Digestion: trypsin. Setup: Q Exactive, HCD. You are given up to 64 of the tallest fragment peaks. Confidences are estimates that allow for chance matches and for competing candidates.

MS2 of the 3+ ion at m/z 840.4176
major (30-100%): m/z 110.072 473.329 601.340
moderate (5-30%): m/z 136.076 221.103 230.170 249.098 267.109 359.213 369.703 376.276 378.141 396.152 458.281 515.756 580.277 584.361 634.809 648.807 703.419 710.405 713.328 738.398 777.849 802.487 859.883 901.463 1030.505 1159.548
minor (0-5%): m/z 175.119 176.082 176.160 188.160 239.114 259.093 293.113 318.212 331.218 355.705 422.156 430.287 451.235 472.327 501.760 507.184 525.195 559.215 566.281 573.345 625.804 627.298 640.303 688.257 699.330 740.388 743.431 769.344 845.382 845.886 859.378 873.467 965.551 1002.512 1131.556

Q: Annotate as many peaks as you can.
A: {"y2": 473.329, "imm. H": 110.072, "b3": 601.340, "tag ion": 230.170, "b4": 738.398, "b10++": 777.849, "b2": 458.281, "b7++": 580.277, "y4": 703.419, "y1": 376.276, "b9++": 713.328, "b1": 359.213, "b8++": 648.807, "internal EH": 267.109, "b4++": 369.703, "b6++": 515.756, "internal EH-H2O": 249.098, "b7": 1159.548, "internal EEH-H2O": 378.141, "imm. Y": 136.076, "b6": 1030.505, "b5": 901.463, "y3-H2O": 584.361, "a4": 710.405, "internal EEH": 396.152, "y5": 802.487, "b11++ isotope": 859.883, "a1": 331.218, "y6": 965.551, "b11++": 859.378, "internal EH-CO": 239.114, "b5++": 451.235, "internal HYEE": 559.215, "a5": 873.467, "a2": 430.287, "internal EEHE": 525.195, "internal YEE": 422.156, "a3": 573.345, "internal YE": 293.113, "a7": 1131.556, "internal EE": 259.093, "y13+++": 640.303, "a6": 1002.512}

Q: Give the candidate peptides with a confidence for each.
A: [+229.1629]-EVE[+14.0157]HYEEHEEYVTEPK[+229.1629]
Confidence: 0.90
Close rivals: none in contention